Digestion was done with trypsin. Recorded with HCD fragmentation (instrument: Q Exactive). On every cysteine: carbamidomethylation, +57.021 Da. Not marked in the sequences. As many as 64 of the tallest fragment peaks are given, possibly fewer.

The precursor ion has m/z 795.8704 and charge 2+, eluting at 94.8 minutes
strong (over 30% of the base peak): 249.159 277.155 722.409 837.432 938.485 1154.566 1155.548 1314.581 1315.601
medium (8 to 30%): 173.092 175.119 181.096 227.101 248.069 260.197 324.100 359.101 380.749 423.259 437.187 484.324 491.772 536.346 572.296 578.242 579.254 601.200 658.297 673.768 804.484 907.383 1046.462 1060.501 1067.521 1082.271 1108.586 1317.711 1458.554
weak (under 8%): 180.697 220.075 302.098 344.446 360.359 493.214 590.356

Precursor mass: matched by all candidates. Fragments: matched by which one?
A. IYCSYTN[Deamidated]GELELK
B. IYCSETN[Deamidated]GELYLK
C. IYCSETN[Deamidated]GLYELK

B, i.e. IYCSETN[Deamidated]GELYLK. Matched fragment ions of the b and y series: 6 for A, 11 for B and 9 for C.

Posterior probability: 99%
Annotated peaks: 220.075 -> int(CS-CO); 248.069 -> int(CS); 249.159 -> a2; 260.197 -> y2; 277.155 -> b2; 302.098 -> int(N[Deamidated]GE); 324.100 -> int(YC); 423.259 -> y3; 437.187 -> b3; 536.346 -> y4; 722.409 -> y6; 837.432 -> y7; 938.485 -> y8; 1067.521 -> y9; 1154.566 -> y10; 1314.581 -> y11